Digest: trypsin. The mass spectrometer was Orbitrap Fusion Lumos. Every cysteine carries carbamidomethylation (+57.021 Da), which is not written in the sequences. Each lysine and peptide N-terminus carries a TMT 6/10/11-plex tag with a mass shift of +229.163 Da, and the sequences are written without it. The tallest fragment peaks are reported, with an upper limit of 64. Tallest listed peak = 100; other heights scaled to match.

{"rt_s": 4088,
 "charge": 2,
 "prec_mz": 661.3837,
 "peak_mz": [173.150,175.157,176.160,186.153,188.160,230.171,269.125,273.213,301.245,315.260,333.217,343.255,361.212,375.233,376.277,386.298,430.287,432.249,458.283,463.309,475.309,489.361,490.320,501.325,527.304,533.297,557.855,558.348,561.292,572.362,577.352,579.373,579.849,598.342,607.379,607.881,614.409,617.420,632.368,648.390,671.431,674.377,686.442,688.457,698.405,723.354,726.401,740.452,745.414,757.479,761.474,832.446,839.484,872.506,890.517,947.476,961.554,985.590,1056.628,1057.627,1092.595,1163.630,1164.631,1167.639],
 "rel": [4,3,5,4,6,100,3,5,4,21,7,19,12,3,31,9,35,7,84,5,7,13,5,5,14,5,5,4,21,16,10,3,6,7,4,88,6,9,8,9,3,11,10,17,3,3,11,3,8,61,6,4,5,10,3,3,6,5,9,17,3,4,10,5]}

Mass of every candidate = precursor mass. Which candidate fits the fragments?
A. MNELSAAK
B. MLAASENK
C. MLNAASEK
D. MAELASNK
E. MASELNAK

Option D, MAELASNK.

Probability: 99%
Fragment matches:
376.277: y1
490.320: y2
577.352: y3
648.390: y4
761.474: y5
890.517: y6
961.554: y7
361.212: b1
432.249: b2
561.292: b3
674.377: b4
745.414: b5
832.446: b6
872.506: y6-H2O
333.217: a1
533.297: a3
230.171: tag ion